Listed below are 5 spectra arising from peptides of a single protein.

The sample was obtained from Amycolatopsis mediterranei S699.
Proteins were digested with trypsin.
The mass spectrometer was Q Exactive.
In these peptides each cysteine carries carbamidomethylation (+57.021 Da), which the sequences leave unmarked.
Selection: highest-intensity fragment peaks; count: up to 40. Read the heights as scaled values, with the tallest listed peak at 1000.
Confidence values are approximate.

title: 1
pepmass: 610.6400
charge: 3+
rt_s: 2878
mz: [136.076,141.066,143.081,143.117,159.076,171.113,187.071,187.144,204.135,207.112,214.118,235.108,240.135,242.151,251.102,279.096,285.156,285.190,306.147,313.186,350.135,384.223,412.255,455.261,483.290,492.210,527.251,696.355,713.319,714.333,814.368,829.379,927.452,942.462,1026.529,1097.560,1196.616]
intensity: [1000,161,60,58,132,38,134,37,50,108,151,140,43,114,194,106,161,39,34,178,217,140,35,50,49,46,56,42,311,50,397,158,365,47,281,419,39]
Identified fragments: 204.135 [y2 +GK], 527.251 [y5 +GHE], 713.319 [y7 +GE], 814.368 [y8 +T], 927.452 [y9 +L], 1026.529 [y10 +V], 1097.560 [y11 +A], 1196.616 [y12 +V], 187.071 [b2 +AD], 350.135 [b3 +Y], 492.210 [b5 +AA], 696.355 [y15-H2O^2], 159.076 [a2], 143.081 [int(AA)], 143.117 [int(AV-CO)], 171.113 [int(AV)], 207.112 [int(YA-CO)], 214.118 [int(AAA)], 235.108 [int(YA)], 242.151 [int(AAV)], 251.102 [int(DY-CO)], 279.096 [int(DY)], 285.156 [int(AAAA)], 306.147 [int(YAA)], 313.186 [int(AAAV)], 136.076 [Imm-Y]
Candidate sequences:
1. ADYAAAAVAVLTGEGHEGK, very strong

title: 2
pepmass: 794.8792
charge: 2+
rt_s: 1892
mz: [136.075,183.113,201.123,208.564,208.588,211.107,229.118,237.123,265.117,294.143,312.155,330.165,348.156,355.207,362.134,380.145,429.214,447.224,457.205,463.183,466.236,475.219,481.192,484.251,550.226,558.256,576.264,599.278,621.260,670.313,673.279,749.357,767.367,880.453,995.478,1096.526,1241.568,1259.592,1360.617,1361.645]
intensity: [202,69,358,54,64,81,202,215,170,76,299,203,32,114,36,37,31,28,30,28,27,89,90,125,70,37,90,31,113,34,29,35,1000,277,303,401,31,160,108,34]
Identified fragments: 355.207 [y3 +HAK], 484.251 [y4 +E], 599.278 [y5 +D], 670.313 [y6 +A], 767.367 [y7 +P], 880.453 [y8 +L], 995.478 [y9 +D], 1096.526 [y10 +T], 1259.592 [y11 +Y], 229.118 [b2 +EV], 330.165 [b3 +T], 466.236 [y4-H2O], 749.357 [y7-H2O], 1241.568 [y11-H2O], 211.107 [b2-H2O], 312.155 [b3-H2O], 475.219 [b4-H2O], 576.264 [b5-H2O], 201.123 [a2], 237.123 [int(TY-CO)], 265.117 [int(TY)], 362.134 [int(YTD-H2O)], 380.145 [int(YTD)], 481.192 [int(TYTD)], 550.226 [int(PADEH)], 621.260 [int(PADEHA)], 136.075 [Imm-Y]
Candidate sequences:
1. EVTYTDLPADEHAK, very strong

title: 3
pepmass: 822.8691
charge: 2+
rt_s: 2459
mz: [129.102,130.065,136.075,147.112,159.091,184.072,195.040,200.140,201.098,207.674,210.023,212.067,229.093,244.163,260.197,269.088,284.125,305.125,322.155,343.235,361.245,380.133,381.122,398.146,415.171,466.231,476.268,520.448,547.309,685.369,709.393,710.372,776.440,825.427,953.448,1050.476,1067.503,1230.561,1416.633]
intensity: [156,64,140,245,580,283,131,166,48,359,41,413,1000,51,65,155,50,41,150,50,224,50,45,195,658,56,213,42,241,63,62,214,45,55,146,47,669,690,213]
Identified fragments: 147.112 [y1 +K], 260.197 [y2 +I], 361.245 [y3 +T], 476.268 [y4 +D], 547.309 [y5 +A], 710.372 [y6 +Y], 953.448 [y8 +EN], 1067.503 [y9 +N], 1230.561 [y10 +Y], 1416.633 [y11 +W], 229.093 [b2 +NN], 415.171 [b3 +W], 129.102 [y1-H2O], 343.235 [y3-H2O], 1050.476 [y9-NH3], 212.067 [b2-NH3], 398.146 [b3-NH3], 201.098 [a2], 136.075 [Imm-Y], 159.091 [Imm-W]
Candidate sequences:
1. NNWYNENYADTIK, very strong

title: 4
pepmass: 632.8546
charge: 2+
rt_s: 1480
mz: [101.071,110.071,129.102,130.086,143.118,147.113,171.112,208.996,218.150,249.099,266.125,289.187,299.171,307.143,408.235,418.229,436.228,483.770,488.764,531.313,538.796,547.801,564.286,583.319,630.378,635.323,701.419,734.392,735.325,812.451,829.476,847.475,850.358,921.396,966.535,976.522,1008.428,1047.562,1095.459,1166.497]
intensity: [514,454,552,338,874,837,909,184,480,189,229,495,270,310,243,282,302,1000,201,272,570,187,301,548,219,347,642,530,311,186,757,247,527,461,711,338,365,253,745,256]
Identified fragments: 147.113 [y1 +K], 218.150 [y2 +A], 289.187 [y3 +A], 418.229 [y4 +E], 531.313 [y5 +I], 630.378 [y6 +V], 701.419 [y7 +A], 829.476 [y8 +Q], 966.535 [y9 +H], 483.770 [y9^2], 547.801 [y10^2 +Q], 583.319 [y11^2 +A], 171.112 [b2 +VA], 299.171 [b3 +Q], 436.228 [b4 +H], 564.286 [b5 +Q], 635.323 [b6 +A], 734.392 [b7 +V], 847.475 [b8 +I], 976.522 [b9 +E], 488.764 [b9^2], 1047.562 [b10 +A], 129.102 [y1-H2O], 130.086 [y1-NH3], 812.451 [y8-NH3], 538.796 [y10-H2O^2], 143.118 [a2], 408.235 [a4], 266.125 [int(QH)], 101.071 [Imm-Q], 110.071 [Imm-H]
Candidate sequences:
1. VAQHQAVIEAAK, very strong
Looks chimeric with: VASSADAEEVCK/2 at m/z 633.29, with 307.143 [y2], 850.358 [y7], 921.396 [y8], 1008.428 [y9], 1095.459 [y10], 1166.497 [y11]

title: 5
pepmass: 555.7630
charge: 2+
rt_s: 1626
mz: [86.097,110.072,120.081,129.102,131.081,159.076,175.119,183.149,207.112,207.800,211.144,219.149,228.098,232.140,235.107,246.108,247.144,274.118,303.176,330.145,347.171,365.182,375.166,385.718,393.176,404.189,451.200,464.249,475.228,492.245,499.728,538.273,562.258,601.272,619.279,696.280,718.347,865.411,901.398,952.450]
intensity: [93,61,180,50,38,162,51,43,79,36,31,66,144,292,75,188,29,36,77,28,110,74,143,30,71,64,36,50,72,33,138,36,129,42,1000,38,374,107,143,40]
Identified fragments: 175.119 [y1 +R], 232.140 [y2 +G], 347.171 [y3 +D], 404.189 [y4 +G], 475.228 [y5 +A], 562.258 [y6 +S], 619.279 [y7 +G], 718.347 [y8 +V], 865.411 [y9 +F], 952.450 [y10 +S], 159.076 [b2 +TG], 246.108 [b3 +S], 393.176 [b4 +F], 492.245 [b5 +V], 601.272 [y7-H2O], 228.098 [b3-H2O], 375.166 [b4-H2O], 131.081 [a2], 365.182 [a4], 464.249 [a5], 207.112 [int(SF-CO)], 219.149 [int(FV-CO)], 235.107 [int(SF)], 247.144 [int(FV)], 120.081 [Imm-F]
Candidate sequences:
1. TGSFVGSAGDGR, very strong

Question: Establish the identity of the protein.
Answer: Nucleotide-diphosphate-sugar epimerase/NmrA family protein (RAM_15580, A0A9R0U8A6).

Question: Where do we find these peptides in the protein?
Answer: VAQHQAVIEAAK (81-92), NNWYNENYADTIK (137-149), TGSFVGSAGDGR (154-165), ADYAAAAVAVLTGEGHEGK (172-190), EVTYTDLPADEHAK (216-229).

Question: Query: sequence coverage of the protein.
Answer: Residues covered: 70; residues in the protein: 285; coverage: 25%.